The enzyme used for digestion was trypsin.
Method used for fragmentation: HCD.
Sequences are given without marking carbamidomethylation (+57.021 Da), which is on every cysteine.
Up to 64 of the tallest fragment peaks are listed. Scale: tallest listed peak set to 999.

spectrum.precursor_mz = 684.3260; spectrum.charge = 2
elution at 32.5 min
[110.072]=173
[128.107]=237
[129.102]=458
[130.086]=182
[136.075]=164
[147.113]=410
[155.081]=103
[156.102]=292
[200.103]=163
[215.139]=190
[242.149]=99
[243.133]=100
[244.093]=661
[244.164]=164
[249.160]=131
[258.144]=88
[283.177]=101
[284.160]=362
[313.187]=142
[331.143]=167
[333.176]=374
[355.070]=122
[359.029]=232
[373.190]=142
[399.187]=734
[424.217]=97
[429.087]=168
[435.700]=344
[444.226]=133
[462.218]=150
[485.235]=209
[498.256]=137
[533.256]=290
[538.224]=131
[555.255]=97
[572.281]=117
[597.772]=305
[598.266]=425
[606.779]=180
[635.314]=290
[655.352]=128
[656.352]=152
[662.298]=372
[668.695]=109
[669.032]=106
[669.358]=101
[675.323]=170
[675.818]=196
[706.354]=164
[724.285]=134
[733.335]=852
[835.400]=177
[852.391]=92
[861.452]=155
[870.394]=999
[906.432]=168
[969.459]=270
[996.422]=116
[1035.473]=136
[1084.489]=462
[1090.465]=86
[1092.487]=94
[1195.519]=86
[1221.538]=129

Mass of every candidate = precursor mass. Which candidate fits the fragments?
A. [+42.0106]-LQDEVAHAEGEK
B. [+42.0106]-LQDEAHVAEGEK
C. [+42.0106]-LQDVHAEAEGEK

Choice C ([+42.0106]-LQDVHAEAEGEK). Totals of matched b and y ions: 16 for A, 16 for B and 23 for C.

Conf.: near certain
Annotated peaks: 147.113 (y1), 333.176 (y3), 462.218 (y4), 533.256 (y5), 662.298 (y6), 733.335 (y7), 870.394 (y8), 435.700 (y8++), 969.459 (y9), 485.235 (y9++), 1084.489 (y10), 606.779 (y11++), 156.102 (b1), 284.160 (b2), 399.187 (b3), 498.256 (b4), 635.314 (b5), 706.354 (b6), 835.400 (b7), 906.432 (b8), 1035.473 (b9), 1092.487 (b10), 1221.538 (b11), 129.102 (y1-H2O), 130.086 (y1-NH3), 258.144 (y2-H2O), 852.391 (y8-H2O), 1195.519 (y11-NH3), 597.772 (y11-H2O++), 598.266 (y11-NH3++), 128.107 (a1), 675.323 (precursor-H2O++), 675.818 (precursor-NH3++), 244.093 (internal QD), 110.072 (immonium H)